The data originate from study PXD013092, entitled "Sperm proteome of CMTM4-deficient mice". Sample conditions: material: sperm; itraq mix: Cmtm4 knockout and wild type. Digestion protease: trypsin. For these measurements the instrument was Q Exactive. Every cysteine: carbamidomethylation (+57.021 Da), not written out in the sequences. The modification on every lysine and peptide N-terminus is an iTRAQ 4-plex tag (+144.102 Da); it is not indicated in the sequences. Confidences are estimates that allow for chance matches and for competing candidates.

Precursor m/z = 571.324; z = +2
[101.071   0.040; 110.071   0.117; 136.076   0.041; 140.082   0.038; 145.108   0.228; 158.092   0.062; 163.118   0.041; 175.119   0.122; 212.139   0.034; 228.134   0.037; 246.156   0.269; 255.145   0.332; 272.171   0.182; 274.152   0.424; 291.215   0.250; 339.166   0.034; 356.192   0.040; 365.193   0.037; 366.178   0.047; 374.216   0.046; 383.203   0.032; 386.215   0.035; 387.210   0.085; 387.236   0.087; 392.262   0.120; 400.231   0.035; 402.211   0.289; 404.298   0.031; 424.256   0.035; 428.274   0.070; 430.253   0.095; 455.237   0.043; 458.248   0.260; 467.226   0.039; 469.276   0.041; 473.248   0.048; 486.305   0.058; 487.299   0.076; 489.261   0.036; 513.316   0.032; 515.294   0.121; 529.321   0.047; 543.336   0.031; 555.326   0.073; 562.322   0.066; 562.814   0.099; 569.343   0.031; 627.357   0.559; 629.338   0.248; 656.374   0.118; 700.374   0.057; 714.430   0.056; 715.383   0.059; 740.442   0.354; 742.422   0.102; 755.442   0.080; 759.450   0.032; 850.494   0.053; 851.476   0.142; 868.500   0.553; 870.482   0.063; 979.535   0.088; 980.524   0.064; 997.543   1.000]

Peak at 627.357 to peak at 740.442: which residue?
The gap comes to 113.085. The residue that fits is leucine or isoleucine (L/I), residue mass 113.084.

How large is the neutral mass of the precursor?
1140.633 Da. Working: subtract the proton mass 1.00728 from the m/z, then multiply by 2.

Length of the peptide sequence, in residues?
The peptide is 9 residues long.

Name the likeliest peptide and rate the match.
EQLGGLQPR
Certainty: 0.99

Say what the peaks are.
175.119: y1; 272.171: y2; 400.231: y3; 513.316: y4; 627.357: y6; 740.442: y7; 868.500: y8; 274.152: b1; 402.211: b2; 515.294: b3; 629.338: b5; 742.422: b6; 870.482: b7; 158.092: y1-NH3; 255.145: y2-NH3; 383.203: y3-NH3; 851.476: y8-NH3; 246.156: a1; 374.216: a2; 487.299: a3; 714.430: a6; 562.322: precursor-H2O++; 562.814: precursor-NH3++; 228.134: int LGG; 356.192: int QLGG; 101.071: immonium Q; 145.108: cleaved tag

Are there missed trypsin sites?
No missed cleavages.

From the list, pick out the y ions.
y1, y2, y3, y4, y6, y7 and y8.